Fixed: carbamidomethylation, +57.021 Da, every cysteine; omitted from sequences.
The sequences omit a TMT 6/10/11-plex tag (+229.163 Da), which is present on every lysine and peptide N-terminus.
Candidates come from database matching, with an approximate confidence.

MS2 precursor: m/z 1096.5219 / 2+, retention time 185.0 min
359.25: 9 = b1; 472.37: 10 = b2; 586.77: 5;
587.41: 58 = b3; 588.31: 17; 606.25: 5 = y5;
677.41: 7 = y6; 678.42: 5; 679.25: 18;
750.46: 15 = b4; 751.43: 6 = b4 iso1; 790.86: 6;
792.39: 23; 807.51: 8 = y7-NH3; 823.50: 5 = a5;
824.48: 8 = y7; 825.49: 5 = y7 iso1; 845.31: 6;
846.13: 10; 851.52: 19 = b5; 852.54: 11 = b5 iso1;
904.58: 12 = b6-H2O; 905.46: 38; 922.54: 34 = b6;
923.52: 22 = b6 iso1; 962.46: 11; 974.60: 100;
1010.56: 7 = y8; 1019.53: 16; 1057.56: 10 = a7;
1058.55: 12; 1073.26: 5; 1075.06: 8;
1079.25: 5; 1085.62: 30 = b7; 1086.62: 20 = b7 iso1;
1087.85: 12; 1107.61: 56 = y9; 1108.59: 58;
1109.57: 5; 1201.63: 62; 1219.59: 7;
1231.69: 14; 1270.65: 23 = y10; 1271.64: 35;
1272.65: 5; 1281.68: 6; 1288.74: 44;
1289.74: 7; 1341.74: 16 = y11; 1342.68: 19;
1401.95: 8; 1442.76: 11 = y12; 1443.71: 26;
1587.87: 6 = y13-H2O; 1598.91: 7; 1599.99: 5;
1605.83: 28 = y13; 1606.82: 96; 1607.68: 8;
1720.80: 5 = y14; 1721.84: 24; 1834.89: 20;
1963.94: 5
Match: EIDYTAYPWFAGNMER (prob. 0.99)
Explained intensity: 37%; Backbone bonds with an ion: 11 of 15; Protein: Guanine nucleotide exchange factor VAV2 (VAV2, P52735); Residues: 665-680; Order not fixed by the main ion series: G12-R16

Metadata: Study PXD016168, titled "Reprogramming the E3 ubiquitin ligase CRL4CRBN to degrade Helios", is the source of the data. The sample was prepared from Homo sapiens. Recorded for this sample: run type: fraction series; strain: Jurkat; material: cells; health: T-cell acute lymphoblastic leukemia cell line; time: 4 hours; tmt channels: vehicle (DMSO) x3, ALV1 1 µM, ALV2 1 µM; fraction: 12. enzyme=trypsin. Fragment spectra were generated by CID and measured on Orbitrap Fusion Lumos. Fragment masses are of low resolution, good to about 0.5 m/z.